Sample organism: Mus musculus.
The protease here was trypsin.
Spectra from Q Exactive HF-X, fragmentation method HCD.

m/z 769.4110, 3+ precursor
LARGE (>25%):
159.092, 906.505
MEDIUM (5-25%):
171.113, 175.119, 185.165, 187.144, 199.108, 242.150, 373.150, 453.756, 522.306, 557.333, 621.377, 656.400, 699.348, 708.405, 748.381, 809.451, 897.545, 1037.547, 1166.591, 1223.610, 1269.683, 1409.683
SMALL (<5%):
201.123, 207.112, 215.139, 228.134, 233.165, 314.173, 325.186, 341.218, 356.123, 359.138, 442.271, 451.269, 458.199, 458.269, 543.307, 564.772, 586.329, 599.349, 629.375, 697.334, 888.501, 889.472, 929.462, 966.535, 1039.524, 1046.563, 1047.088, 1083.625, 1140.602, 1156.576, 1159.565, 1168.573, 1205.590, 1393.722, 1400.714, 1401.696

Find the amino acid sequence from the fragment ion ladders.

Converting the precursor at m/z 769.4110 (3+) to neutral mass gives 2305.211 Da.

y ladder, read from the C-terminal end, beginning with water plus a proton (19.018):
y1 175.119: +156.101 = R
y3 451.269: +276.150 = perhaps L/I + Y (order unknown)
y4 522.306: +71.037 = A
y5 621.377: +99.071 = V
y6 708.405: +87.028 = S
y7 809.451: +101.046 = T
y8 906.505: +97.054 = P
y9 1037.547: +131.042 = M
y10 1166.591: +129.044 = E
y11 1223.610: +57.019 = G
y12 1409.683: +186.073 = W
Whole peptide (MH+) minus the last y ion: 896.54 = residues left unassigned

Starting from a proton (1.007), the b series reads from the N-terminus:
b2 215.139: +214.132 = perhaps L/I + T (order unknown)
b4 458.269: +243.130 = perhaps D + K, or R + S (order unknown)
b5 557.333: +99.064 = V
b6 656.400: +99.067 = V
b8 897.545: +241.145 = perhaps L/I + Q (order unknown)
b9 1083.625: +186.080 = W
b11 1269.683: +186.058 = perhaps A + D, or E + G (order unknown)
b12 1400.714: +131.031 = M

From these steps alone: [214.132][243.130]VV[241.145]WGEMPTSVA[276.150]R.

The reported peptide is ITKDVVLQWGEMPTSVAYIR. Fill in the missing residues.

214.132 Da is IT, whose residues add up to 214.132.
243.130 Da is KD, whose residues add up to 243.122.
241.145 Da is LQ, whose residues add up to 241.143.
276.150 Da is YI, whose residues add up to 276.147.
The peptide's calculated mass is 2305.214 Da.

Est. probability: 99%
Identified fragments: 159.092 [W immonium]; 171.113 [int(VA)]; 175.119 [y1]; 187.144 [a2]; 199.108 [int(PT)]; 215.139 [b2]; 242.150 [int(LQ)]; 314.173 [int(DVV)]; 341.218 [int(VLQ)]; 373.150 [int(WGE)]; 451.269 [y3]; 453.756 [y8^2+]; 458.269 [b4]; 522.306 [y4]; 557.333 [b5]; 621.377 [y5]; 656.400 [b6]; 708.405 [y6]; 809.451 [y7]; 888.501 [y8-18]; 889.472 [y8-17]; 897.545 [b8]; 906.505 [y8]; 1037.547 [y9]; 1046.563 [y18^2+]; 1083.625 [b9]; 1166.591 [y10]; 1205.590 [y11-18]; 1223.610 [y11]; 1269.683 [b11]; 1400.714 [b12]; 1409.683 [y12]